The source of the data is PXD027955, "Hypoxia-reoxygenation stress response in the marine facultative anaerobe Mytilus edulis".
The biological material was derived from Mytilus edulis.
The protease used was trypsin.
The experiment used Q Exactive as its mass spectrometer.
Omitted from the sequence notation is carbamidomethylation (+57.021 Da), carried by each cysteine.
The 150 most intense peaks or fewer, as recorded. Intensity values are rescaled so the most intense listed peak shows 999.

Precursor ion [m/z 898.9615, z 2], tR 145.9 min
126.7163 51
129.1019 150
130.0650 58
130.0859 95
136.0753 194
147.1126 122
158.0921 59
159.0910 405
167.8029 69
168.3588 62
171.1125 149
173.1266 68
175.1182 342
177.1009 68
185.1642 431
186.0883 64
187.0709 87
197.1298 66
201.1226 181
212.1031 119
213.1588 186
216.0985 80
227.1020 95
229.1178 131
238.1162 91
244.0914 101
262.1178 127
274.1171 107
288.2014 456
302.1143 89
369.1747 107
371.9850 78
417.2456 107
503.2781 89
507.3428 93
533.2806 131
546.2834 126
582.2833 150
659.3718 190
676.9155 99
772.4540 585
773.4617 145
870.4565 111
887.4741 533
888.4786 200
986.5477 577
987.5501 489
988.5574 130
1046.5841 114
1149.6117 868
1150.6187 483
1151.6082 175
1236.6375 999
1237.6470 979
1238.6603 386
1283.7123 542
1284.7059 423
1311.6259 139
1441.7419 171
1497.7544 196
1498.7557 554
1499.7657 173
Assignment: LGEGGFSYVDLIEEIR (confident, 99%)
Modifications: none
Molecular formula: C81H125N19O27
Mass error: +5.1 ppm
Explained intensity: 62%
Backbone bonds with an ion: 12 of 15
From protein: non-specific serine/threonine protein kinase (MEDL_27629, A0A8S3RVF7)
Organism: Mytilus edulis
Precursor neutral mass: 1795.908 Da
Identified fragments:
1236.6375	y10+
1237.6470	y10+ M+1
1149.6117	y9+
772.4540	y6+
986.5477	y8+
887.4741	y7+
987.5501	y8+ M+1
1150.6187	y9+ M+1
288.2014	y2+
1238.6603	y10+ M+2
175.1182	y1+
888.4786	y7+ M+1
1497.7544	y13+
136.0753	Y immonium
659.3718	y5+
201.1226	int(DL-CO)
171.1125	b2+
773.4617	y6+ M+1
229.1178	int(DL)
988.5574	y8+ M+2
262.1178	int(GGF)
546.2834	y4+
870.4565	y7-NH3+
417.2456	y3+
244.0914	int(GEG)
187.0709	int(GE)
158.0921	y1-NH3+